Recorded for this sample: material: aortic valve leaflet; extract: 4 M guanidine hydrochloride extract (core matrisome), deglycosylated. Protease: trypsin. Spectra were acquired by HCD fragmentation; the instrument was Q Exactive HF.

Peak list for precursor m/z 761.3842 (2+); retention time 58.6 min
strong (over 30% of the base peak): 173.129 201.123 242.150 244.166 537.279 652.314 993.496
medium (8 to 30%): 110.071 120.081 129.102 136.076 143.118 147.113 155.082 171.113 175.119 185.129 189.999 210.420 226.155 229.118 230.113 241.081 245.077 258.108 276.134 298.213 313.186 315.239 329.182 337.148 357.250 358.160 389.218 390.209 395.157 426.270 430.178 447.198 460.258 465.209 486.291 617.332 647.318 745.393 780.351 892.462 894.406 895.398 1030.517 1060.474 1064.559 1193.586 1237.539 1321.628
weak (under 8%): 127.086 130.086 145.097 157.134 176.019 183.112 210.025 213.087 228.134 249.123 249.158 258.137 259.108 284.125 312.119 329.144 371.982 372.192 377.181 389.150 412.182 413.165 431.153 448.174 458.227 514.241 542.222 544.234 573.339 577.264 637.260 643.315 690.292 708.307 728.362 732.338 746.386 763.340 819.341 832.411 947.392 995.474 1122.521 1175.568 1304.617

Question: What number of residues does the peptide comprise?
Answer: The peptide is 13 residues long.

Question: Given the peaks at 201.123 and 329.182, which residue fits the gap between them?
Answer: For a gap of 128.059, the match is glutamine (Q), with residue mass 128.059.

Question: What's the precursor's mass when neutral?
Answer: Result 1520.754 Da; calc: (m/z − 1.00728) × 2.

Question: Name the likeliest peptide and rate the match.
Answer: TVQEATFQMELPK, secure, 99%

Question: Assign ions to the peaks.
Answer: [(147.113, "y1"), (244.166, "y2"), (357.250, "y3"), (486.291, "y4"), (617.332, "y5"), (745.393, "y6"), (892.462, "y7"), (1193.586, "y10"), (201.123, "b2"), (329.182, "b3"), (458.227, "b4"), (129.102, "y1-H2O"), (130.086, "y1-NH3"), (226.155, "y2-H2O"), (728.362, "y6-NH3"), (1175.568, "y10-H2O"), (1304.617, "y11-NH3"), (652.314, "y11-H2O++"), (183.112, "b2-H2O"), (173.129, "a2"), (228.134, "internal VQ"), (230.113, "internal QE-CO"), (249.123, "internal TF"), (258.108, "internal QE"), (276.134, "internal FQ"), (329.144, "internal QEA"), (377.181, "internal TFQ"), (389.150, "internal QME"), (120.081, "imm(F)")]

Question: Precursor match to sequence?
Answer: The calculated m/z comes out at 761.3845, for an error of -0.4 ppm.

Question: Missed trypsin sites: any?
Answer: Zero missed sites.